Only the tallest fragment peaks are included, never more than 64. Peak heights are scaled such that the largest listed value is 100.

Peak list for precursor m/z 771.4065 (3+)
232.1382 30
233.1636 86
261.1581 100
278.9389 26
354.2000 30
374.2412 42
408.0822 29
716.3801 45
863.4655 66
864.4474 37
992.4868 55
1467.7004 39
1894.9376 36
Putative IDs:
#1 FILLSATVPNTYEFANWIGR - 0.90
PTMs: none | Calculated monoisotopic mass: 2311.2001 Da | Precursor mass error: -1.1 ppm | Explained intensity: 64% | Bond coverage: 6 of 19 | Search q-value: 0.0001 | Species: Saccharomyces cerevisiae | Order taken from the database: F1-I2, L4-V8, P9-Y12, E13-F14, A15-I18, G19-R20
Interpreted peaks:
232.1382 30 y2
233.1636 86 a2
261.1581 100 b2
278.9389 26 n/a
354.2000 30 n/a
374.2412 42 b3
408.0822 29 n/a
716.3801 45 y6
863.4655 66 n/a
864.4474 37 n/a
992.4868 55 y8
1467.7004 39 y12
1894.9376 36 n/a

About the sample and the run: Origin (species): Saccharomyces cerevisiae. Sample details: strain: BY4741; material: cells; genotype: ARD1-protein A tagged; treatment: bait Ard1p (NatA); extract: IgG affinity purification of translating ribosomes (sel-TRAP). The sample was digested using trypsin. Measured on Q Exactive (HCD).